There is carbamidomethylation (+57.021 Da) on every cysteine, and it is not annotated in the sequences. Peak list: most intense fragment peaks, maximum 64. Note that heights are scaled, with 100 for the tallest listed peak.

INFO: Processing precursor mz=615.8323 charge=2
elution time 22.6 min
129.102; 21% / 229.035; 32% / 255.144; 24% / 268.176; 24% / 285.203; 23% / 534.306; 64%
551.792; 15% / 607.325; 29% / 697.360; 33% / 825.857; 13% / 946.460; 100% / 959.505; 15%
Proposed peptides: {"KRPAEDYVPR": "90%"}
Chemical formula: C54H87N17O16
Precursor error: -1.3 ppm
Cleavages seen: 4 of 9
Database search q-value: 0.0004
Precursor neutral mass: 1229.650 Da
What each peak is: 255.144 [y(2)-NH3+], 268.176 [b(2)-NH3+], 285.203 [b(2)+], 534.306 [y(4)+], 551.792 [y(9)++], 607.325 [p-NH3++], 697.360 [b(6)+], 946.460 [y(8)+], 959.505 [b(8)+]

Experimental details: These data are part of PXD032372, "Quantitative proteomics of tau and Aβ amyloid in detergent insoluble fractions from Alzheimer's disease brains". Sample from Homo sapiens. Cleavage enzyme: Lys-N. The instrument was Orbitrap Eclipse, and the fragmentation method was HCD.